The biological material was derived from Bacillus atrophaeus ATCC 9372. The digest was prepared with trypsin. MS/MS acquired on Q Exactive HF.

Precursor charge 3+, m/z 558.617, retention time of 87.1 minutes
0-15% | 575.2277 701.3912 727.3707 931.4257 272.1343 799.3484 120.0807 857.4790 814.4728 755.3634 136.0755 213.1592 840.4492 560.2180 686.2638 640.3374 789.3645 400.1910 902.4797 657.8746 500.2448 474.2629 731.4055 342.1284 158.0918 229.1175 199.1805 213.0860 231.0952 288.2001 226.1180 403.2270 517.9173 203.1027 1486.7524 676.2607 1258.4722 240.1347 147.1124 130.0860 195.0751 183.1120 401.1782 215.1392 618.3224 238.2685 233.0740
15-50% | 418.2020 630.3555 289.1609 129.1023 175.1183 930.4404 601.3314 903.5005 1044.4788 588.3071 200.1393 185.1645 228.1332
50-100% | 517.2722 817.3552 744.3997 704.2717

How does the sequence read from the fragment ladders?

Charge 3+ and m/z 558.617 put the neutral mass of the precursor at 1672.829 Da.

y ladder, read from the C-terminal end, beginning with water plus a proton (19.018):
y1 175.1183: +156.1005 = R
y2 289.1609: +114.0426 = N
y3 418.2020: +129.0411 = E
y4 517.2722: +99.0702 = V
y5 630.3555: +113.0833 = L/I
y6 744.3997: +114.0442 = N
y7 857.4790: +113.0793 = L/I
Mass difference, last y ion to MH+: 816.36 = a gap, left open

b fragments, read from the N-terminus, starting with one proton (1.007):
b ion 575.2277: +574.2204 = a gap, left open
b ion 704.2717: +129.0440 = E
b ion 817.3552: +113.0835 = L/I
b ion 930.4404: +113.0852 = L/I
b ion 1044.4788: +114.0384 = N

These steps get as far as [574.2204 Da]ELLNLVENR, leaving the gaps open. Any L could be I.

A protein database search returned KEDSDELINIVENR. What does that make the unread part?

KEDSD weighs 574.223, for the gap of 574.2204.
Total: 1672.827 Da calculated, 1672.829 Da from the precursor.

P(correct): 99%
Marked peaks:
517.2722: y(4)
817.3552: b(7)
744.3997: y(6)
704.2717: b(6)
418.2020: y(3)
630.3555: y(5)
289.1609: y(2)
175.1183: y(1)
930.4404: b(8)
1044.4788: b(9)
200.1393: internal IN-CO
185.1645: internal IV-CO
228.1332: internal IN
575.2277: b(5)
727.3707: y(6)-NH3
272.1343: y(2)-NH3
799.3484: b(7)-H2O
857.4790: y(7)
213.1592: internal IV
840.4492: y(7)-NH3
686.2638: b(6)-H2O
789.3645: a(7)
400.1910: y(3)-H2O
500.2448: y(4)-NH3
158.0918: y(1)-NH3
229.1175: internal VE
240.1347: b(2)-H2O
401.1782: y(3)-NH3
Looks chimeric with: ETELSGDKLINALDR (3+), giving b(2) 231.0952, y(3) 403.2270, y(4) 474.2629, y(5) 588.3071, y(6) 701.3912, y(7) 814.4728